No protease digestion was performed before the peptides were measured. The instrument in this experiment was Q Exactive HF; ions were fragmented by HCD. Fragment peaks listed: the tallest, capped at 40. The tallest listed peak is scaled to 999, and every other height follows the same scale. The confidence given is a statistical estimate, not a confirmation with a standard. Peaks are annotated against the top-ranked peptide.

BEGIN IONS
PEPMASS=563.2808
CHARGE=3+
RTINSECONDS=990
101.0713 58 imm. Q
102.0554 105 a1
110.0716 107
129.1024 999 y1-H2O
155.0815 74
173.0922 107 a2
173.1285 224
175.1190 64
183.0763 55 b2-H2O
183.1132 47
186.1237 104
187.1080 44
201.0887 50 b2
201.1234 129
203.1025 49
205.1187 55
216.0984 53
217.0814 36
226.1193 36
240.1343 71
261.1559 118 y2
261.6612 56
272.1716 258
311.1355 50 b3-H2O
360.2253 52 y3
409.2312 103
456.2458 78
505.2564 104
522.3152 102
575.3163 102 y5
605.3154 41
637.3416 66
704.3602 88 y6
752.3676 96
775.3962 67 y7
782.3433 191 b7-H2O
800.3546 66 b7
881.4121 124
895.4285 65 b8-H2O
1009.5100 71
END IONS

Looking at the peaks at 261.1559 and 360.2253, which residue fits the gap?
Subtraction gives 99.0694, which matches the residue mass of valine (V) (99.0684).

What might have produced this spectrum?
EAQERADIAESQVNK, 99%

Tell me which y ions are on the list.
y2, y3, y5, y6 and y7.

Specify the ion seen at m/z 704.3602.
m/z 704.3602 is labelled y6, which refers to the last 6 residues (ESQVNK), charge 1+.

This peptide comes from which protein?
Fast skeletal muscle myosin heavy chain isoform 2 (G0YU49), residues 1908 to 1922 (not unique: other genes encoding it, 3).

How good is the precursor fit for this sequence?
Using the theoretical m/z of 563.2797, one obtains an error of +1.9 ppm.